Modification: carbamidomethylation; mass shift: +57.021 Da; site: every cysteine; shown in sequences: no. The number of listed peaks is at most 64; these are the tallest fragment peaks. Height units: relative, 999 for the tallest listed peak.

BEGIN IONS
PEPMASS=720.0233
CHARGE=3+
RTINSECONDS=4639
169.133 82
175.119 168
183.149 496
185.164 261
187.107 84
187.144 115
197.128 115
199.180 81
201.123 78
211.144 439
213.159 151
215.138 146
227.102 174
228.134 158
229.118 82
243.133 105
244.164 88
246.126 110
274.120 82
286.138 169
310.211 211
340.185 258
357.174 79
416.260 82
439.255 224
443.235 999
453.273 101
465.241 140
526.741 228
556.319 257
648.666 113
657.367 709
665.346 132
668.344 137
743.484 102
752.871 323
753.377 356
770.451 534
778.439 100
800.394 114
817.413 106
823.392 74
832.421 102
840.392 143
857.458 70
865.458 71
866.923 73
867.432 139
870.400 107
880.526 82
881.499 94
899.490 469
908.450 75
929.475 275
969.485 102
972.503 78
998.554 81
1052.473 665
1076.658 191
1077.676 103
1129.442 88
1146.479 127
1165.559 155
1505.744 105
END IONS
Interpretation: GDLFNGQQDGNIEITLPNGR
ID confidence: very likely, 90%
Also possible: nothing close
PTMs: none
Molecular formula: C91H144N28O33
Share of listed intensity explained: 29%
Bonds covered: 8 of 19
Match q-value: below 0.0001
What each peak is: y1 = 175.119 | y4 = 443.235 | y5 = 556.319 | y6 = 657.367 | y7 = 770.451 | y8 = 899.490 | b3 = 286.138 | b11 = 1146.479 | internal NIE = 357.174
Probably mixed in: IVPIVEPEILPDGDHDLQR, charge 3, m/z 719.05; its peaks: b2 = 213.159 | b3 = 310.211 | y3 = 416.260 | y5 = 668.344 | y7 = 840.392 | y9 = 1052.473 | y10 = 1165.559

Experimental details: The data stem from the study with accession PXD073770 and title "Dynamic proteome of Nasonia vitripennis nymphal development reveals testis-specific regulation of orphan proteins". Taxon: Nasonia vitripennis. Digest: trypsin. Instrument: Q Exactive HF.